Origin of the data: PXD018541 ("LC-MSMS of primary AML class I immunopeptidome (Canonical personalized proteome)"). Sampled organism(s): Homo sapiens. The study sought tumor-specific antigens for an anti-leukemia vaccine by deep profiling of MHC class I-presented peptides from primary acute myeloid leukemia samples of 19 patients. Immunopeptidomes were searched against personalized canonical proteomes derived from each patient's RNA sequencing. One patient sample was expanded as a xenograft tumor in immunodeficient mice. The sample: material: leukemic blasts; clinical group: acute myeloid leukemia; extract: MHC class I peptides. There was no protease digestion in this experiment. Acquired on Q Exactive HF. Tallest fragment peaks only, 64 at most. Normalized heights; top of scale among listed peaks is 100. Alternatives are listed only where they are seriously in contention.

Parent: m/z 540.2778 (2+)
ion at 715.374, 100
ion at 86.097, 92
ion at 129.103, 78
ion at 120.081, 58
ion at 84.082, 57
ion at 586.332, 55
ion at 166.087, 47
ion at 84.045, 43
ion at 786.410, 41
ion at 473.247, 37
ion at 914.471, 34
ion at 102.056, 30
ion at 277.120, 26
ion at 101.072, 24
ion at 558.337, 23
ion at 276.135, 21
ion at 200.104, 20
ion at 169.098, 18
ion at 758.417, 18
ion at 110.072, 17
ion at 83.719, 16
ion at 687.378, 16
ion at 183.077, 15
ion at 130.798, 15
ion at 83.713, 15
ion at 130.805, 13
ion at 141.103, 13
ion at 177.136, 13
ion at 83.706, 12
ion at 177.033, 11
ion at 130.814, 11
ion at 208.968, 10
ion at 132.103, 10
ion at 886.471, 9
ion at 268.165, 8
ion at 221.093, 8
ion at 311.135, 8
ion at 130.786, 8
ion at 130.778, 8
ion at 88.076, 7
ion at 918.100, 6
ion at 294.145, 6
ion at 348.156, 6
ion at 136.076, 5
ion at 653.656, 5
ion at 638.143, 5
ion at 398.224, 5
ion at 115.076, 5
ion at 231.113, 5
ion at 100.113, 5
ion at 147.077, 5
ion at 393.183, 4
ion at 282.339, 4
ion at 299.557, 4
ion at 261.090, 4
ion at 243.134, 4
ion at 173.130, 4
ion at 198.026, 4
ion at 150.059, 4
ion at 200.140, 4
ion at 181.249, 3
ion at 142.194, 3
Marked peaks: 84.05 imm E-H2O | 86.10 imm L/I | 101.07 imm Q | 102.06 imm E | 120.08 imm F | 166.09 y(1) | 200.10 internal-AQ | 243.13 internal-IE | 276.14 y(2)-H2O | 277.12 y(2)-NH3 | 294.15 y(2) | 348.16 y(3)-NH3 | 473.25 b(4) | 558.34 a(5) | 586.33 b(5) | 687.38 a(6) | 715.37 b(6) | 758.42 a(7) | 786.41 b(7) | 886.47 a(8) | 914.47 b(8)
Best hit: RTSQIEAQF - 99%
Modified residues: none
Theoretical neutral mass: 1078.5407 Da
Mass error: +0.3 ppm
Matched intensity: 61%
Bond coverage: 5 of 8
Protein: Ninein (NIN, Q8N4C6)
Location: 810-818
Neutral mass: 1078.541 Da
Order not fixed by the main ion series: R1-Q4